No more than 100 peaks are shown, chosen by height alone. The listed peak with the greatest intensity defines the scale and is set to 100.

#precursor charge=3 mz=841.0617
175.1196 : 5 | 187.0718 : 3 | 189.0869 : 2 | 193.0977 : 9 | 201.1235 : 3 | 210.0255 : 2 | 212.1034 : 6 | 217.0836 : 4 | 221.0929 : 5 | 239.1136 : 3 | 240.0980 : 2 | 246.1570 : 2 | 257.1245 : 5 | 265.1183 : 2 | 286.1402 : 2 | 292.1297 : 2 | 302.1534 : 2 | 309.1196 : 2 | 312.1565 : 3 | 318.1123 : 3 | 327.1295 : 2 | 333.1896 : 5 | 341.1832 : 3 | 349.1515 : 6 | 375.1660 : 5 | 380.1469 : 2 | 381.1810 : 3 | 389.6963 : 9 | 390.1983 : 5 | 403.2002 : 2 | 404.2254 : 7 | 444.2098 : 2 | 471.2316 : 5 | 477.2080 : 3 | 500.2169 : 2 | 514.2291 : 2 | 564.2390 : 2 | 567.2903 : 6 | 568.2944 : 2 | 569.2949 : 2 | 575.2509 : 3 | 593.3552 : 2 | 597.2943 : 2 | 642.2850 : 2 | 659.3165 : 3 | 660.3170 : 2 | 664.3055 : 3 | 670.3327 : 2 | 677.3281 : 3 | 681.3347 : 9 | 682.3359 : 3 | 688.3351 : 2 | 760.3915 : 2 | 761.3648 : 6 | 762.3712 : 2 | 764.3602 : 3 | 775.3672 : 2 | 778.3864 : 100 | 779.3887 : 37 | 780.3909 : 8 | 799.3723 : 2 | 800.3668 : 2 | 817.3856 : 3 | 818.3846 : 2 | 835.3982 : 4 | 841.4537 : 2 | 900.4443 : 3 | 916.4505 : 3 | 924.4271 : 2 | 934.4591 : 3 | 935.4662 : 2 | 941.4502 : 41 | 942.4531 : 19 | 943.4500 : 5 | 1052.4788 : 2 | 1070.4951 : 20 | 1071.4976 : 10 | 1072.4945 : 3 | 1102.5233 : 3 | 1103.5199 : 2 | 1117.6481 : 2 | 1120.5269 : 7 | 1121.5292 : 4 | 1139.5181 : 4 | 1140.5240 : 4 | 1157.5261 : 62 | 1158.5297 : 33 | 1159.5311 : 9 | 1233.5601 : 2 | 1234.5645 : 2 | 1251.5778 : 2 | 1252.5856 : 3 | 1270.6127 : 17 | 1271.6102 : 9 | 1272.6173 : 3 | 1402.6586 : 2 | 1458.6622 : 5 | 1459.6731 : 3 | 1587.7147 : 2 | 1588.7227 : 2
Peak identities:
  175.1196 y1 +R
  246.1570 y2 +A
  333.1896 y3 +S
  404.2254 y4 +A
  567.2903 y5 +Y
  681.3347 y6 +N
  778.3864 y7 +P
  389.6963 y7++
  941.4502 y8 +Y
  471.2316 y8++
  1070.4951 y9 +E
  1157.5261 y10 +S
  1270.6127 y11 +I
  1458.6622 y13 +GM
  1587.7147 y14 +E
  221.0929 b2 +GY
  349.1515 b3 +Q
  477.2080 b4 +Q
  564.2390 b5 +S
  677.3281 b6 +L
  764.3602 b7 +S
  835.3982 b8 +A
  934.4591 b9 +V
  1120.5269 b11 +EG
  1251.5778 b12 +M
  664.3055 y6-NH3
  761.3648 y7-NH3
  381.1810 y7-NH3++
  924.4271 y8-NH3
  1052.4788 y9-H2O
  1139.5181 y10-H2O
  659.3165 b6-H2O
  817.3856 b8-H2O
  916.4505 b9-H2O
  1102.5233 b11-H2O
  1233.5601 b12-H2O
  193.0977 a2
  187.0718 int EG
  189.0869 int SE-CO
  201.1235 int SL
  212.1034 int PN
  217.0836 int SE
  257.1245 int QQ
  286.1402 int VEG
  292.1297 int YQ
  302.1534 int GMI
  318.1123 int EGM
  375.1660 int YPN
  380.1469 int SEY
  390.1983 y7++ iso1
  568.2944 y5 iso1
  660.3170 b6-H2O iso1
  682.3359 y6 iso1
  762.3712 y7-NH3 iso1
  779.3887 y7 iso1
  780.3909 y7 iso2
  818.3846 b8-H2O iso1
  935.4662 b9 iso1
  942.4531 y8 iso1
  943.4500 y8 iso2
  1071.4976 y9 iso1
  1072.4945 y9 iso2
  1103.5199 b11-H2O iso1
  1121.5292 b11 iso1
  1140.5240 y10-H2O iso1
  1158.5297 y10 iso1
  1159.5311 y10 iso2
  1234.5645 b12-H2O iso1
  1252.5856 b12 iso1
  1271.6102 y11 iso1
  1272.6173 y11 iso2
  1459.6731 y13 iso1
  1588.7227 y14 iso1
Likeliest peptide: GYQQSLSAVEGMISEYPNYASAR - 99%
Mods: none | Elemental formula: C109H165N29O38S | Calculated monoisotopic mass: 2520.1591 Da | Explained intensity: 91% | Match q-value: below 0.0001 | Measured neutral mass: 2520.163 Da

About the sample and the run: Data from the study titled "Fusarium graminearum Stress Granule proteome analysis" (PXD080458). The biological material was derived from Fusarium graminearum. Recorded for this sample: extract: stress granule-enriched fraction. Digestion: trypsin. Measured on Q Exactive.